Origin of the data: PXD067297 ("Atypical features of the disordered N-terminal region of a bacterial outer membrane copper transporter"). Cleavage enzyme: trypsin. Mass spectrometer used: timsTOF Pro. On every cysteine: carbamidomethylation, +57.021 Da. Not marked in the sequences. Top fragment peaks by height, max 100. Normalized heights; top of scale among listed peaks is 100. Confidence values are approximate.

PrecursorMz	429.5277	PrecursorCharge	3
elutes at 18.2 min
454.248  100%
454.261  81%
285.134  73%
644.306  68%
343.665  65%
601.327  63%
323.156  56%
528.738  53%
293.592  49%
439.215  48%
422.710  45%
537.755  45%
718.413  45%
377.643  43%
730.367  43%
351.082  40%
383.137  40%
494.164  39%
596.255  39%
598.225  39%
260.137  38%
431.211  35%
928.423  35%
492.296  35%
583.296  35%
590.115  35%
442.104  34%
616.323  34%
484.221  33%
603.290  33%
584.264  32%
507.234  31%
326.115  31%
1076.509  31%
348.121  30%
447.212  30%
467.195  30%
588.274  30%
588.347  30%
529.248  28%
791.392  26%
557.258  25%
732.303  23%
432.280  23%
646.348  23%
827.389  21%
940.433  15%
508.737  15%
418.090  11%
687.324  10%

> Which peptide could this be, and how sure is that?
DPETNFEHAAR (98%)

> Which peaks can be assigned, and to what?
y7^2+ 422.710, y4 454.248, y9-NH3^2+ 529.248, y9^2+ 537.755, y5 583.296, y6 730.367, y7-NH3 827.389, y8-NH3 928.423

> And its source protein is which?
NAD(P)H:FMN oxidoreductase family protein (CCNA_01516, A0A0H3C7J6), residues 122 to 132.